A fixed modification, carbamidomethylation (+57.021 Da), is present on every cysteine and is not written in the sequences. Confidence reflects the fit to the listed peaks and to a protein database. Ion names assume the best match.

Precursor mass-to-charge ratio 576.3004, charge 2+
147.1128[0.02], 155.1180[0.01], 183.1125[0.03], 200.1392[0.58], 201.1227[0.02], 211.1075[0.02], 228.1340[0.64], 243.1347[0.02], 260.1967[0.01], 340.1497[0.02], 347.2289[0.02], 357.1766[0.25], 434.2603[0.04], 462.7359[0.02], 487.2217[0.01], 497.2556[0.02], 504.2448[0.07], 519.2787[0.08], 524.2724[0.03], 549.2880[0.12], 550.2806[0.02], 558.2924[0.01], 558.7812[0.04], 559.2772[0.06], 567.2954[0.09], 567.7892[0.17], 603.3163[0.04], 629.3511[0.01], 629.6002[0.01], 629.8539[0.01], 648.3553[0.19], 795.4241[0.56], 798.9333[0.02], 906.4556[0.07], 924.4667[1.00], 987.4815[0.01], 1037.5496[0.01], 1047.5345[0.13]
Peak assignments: 147.1128: y1; 260.1967: y2; 347.2289: y3; 434.2603: y4; 549.2880: y5; 648.3553: y6; 795.4241: y7; 924.4667: y8; 462.7359: y8++; 1037.5496: y9; 519.2787: y9++; 228.1340: b2; 357.1766: b3; 504.2448: b4; 603.3163: b5; 906.4556: y8-H2O; 211.1075: b2-NH3; 340.1497: b3-NH3; 487.2217: b4-NH3; 987.4815: b9-H2O; 200.1392: a2; 567.2954: parent-H2O++; 567.7892: parent-NH3++; 183.1125: int. SL-H2O; 201.1227: int. SL; 243.1347: int. LE
Peptide matches:
  NLEFVDSSLK: 99%
Modifications: none | Elemental formula: C51H82N12O18 | Calculated monoisotopic mass: 1150.5870 Da | Precursor mass error: -0.7 ppm | Measured neutral mass: 1150.586 Da | Residues whose order the peaks leave open: none

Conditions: Recorded for this sample: run type: standard. Fragmentation by HCD. Material: synthetic peptides.